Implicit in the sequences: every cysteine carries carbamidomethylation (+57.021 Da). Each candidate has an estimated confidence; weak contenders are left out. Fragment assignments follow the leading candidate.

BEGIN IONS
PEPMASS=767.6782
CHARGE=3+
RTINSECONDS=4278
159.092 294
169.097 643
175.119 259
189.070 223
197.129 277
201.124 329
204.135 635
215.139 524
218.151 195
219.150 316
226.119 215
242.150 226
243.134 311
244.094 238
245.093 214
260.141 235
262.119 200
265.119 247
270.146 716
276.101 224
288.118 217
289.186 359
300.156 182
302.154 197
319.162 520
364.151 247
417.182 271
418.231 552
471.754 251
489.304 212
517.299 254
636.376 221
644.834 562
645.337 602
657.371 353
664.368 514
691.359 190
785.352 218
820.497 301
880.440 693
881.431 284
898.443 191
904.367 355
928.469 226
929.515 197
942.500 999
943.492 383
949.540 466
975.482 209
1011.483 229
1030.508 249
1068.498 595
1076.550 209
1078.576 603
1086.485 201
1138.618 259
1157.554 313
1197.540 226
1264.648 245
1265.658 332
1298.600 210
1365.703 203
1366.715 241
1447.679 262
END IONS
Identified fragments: 204.135 = y2 +GK, 319.162 = y3 +D, 418.231 = y4 +V, 517.299 = y5 +V, 664.368 = y6 +F, 880.440 = y8 +SE, 1011.483 = y9 +M, 1068.498 = y10 +G, 1197.540 = y11 +E, 1298.600 = y12 +T, 189.070 = b2 +MG, 302.154 = b3 +L, 417.182 = b4 +D, 904.367 = b8, 276.101 = int. GMS, 288.118 = int. TEG, 364.151 = int. SEF
Best match: MGLDQACQVTEGMSEFVVDGK (confidence 99%)
Calculated monoisotopic mass: 2300.0123 Da
Mass error: +0.2 ppm
Bond coverage: 14 of 20
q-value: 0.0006
Observed mass: 2300.013 Da

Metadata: The peptides result from digestion with trypsin. Frag. method: HCD.